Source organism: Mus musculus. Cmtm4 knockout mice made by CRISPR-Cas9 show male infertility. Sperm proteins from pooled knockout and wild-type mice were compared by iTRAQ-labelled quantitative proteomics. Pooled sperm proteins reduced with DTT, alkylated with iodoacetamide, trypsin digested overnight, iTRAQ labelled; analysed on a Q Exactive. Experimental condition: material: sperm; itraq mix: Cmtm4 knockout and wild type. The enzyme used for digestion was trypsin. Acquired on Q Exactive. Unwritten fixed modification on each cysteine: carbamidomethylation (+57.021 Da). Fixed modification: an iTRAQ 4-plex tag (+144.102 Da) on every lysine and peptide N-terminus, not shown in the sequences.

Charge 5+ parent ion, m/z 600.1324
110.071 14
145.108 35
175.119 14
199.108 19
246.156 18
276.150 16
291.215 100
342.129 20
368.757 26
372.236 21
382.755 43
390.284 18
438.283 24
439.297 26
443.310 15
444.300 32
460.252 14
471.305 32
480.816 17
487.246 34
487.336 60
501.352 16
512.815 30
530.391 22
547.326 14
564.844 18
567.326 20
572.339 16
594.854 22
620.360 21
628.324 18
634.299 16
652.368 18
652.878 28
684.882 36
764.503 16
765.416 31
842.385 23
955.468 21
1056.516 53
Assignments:
ion	m/z
y1 +K	291.22
y2 +V	390.28
y3 +P	487.34
y5++ +KQ	444.30
y7++ +WD	594.85
y8++ +D	652.37
y10++ +PE	765.42
b2 +IK	530.39
b4 +PH	764.50
b4++	382.76
b5++ +L	439.30
b6++ +M(ox)	512.82
b8++ +SQ	620.36
b9++ +E	684.88
b7-H2O++	547.33
internal-PED	342.13
imm H	110.07
cleaved tag	145.11
Candidates, best first:
  IKPHLM(ox)SQEVPEDWDKQPVK (confidence 99%)
Mods: oxidation on M6 | Calculated monoisotopic mass: 2995.6288 Da | Bond coverage: 13 of 19 | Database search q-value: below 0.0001